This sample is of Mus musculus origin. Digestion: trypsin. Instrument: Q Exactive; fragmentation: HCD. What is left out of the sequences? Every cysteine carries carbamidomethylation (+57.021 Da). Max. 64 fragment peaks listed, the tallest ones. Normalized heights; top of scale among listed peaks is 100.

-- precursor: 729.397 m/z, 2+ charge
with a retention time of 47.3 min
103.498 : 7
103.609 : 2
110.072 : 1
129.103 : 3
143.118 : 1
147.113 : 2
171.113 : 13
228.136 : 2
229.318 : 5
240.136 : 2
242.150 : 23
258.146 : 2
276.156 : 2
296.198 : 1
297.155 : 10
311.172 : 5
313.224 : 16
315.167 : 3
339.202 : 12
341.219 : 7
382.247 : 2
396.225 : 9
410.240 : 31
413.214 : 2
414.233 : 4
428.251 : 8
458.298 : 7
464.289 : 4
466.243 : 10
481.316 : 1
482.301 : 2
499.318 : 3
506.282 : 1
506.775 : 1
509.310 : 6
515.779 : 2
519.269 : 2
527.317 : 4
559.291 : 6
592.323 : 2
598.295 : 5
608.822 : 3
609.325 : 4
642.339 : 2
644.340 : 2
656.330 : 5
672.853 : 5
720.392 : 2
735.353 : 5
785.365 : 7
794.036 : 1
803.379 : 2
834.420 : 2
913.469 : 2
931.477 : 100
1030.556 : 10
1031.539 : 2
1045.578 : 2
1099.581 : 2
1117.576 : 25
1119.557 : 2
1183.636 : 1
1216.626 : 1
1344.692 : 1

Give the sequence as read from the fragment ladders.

A precursor at m/z 729.397 with charge 2+ means a neutral mass of 1456.779 Da.

Take water plus a proton (19.018) as the start and read the y series from the C-terminus:
y1 147.113: +128.095 = K
y2 276.156: +129.043 = E
y3 413.214: +137.058 = H
y5 598.295: +185.081 = a gap that could be A + N, or G + Q
y6 735.353: +137.058 = H
y7 834.420: +99.067 = V
y8 931.477: +97.057 = P
y9 1030.556: +99.079 = V
y10 1117.576: +87.020 = S
y11 1216.626: +99.050 = V
y(n) 1344.692: +128.066 = a gap that could be Q, or A + G
Difference between MH+ and the last y ion: 113.09 = L/I

Beginning at a proton (1.007), read the b ions from the N-terminus:
b2 171.113: +170.106 = a gap that could be A + V, or G + L/I
b3 242.150: +71.037 = A
b4 341.219: +99.069 = V
b5 428.251: +87.032 = S
b6 527.317: +99.066 = V
b(n) 1045.578: +518.261 = a stretch of undetermined residues
MH+ - H2O - last b ion: 394.20 = a stretch of undetermined residues

b 171.113 plus y 1344.692 differs from the neutral mass plus two protons by 57.01 = G

Partial sequence: LGAVSVPVH(185.081 Da)HEK. Each L may be isoleucine.

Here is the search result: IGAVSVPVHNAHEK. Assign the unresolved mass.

185.081 Da is NA, whose residues add up to 185.080.
Peptide mass: 1456.779 Da (calculated).

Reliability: very strong
Identified fragments:
- 931.477: y8
- 410.240: b5-H2O
- 1117.576: y10
- 242.150: b3
- 313.224: a4
- 171.113: b2
- 1030.556: y9
- 466.243: y8^2+
- 428.251: b5
- 341.219: b4
- 509.310: b6-H2O
- 559.291: y10^2+
- 735.353: y6
- 656.330: int(PVHNAH)
- 598.295: y5
- 672.853: y13^2+
- 527.317: b6
- 315.167: int(GAVS)
- 129.103: y1-H2O
- 608.822: y11^2+
- 276.156: y2
- 913.469: y8-H2O
- 644.340: y12^2+
- 258.146: y2-H2O
- 834.420: y7
- 515.779: y9^2+
- 720.392: precursor-H2O^2+
- 1099.581: y10-H2O
- 413.214: y3
- 147.113: y1
- 519.269: int(PVHNA)
- 228.136: int(GAV)
- 1045.578: b11
- 1216.626: y11
- 143.118: a2
- 506.775: y9-H2O^2+
- 296.198: int(VPV)
- 110.072: immonium H
- 1344.692: y13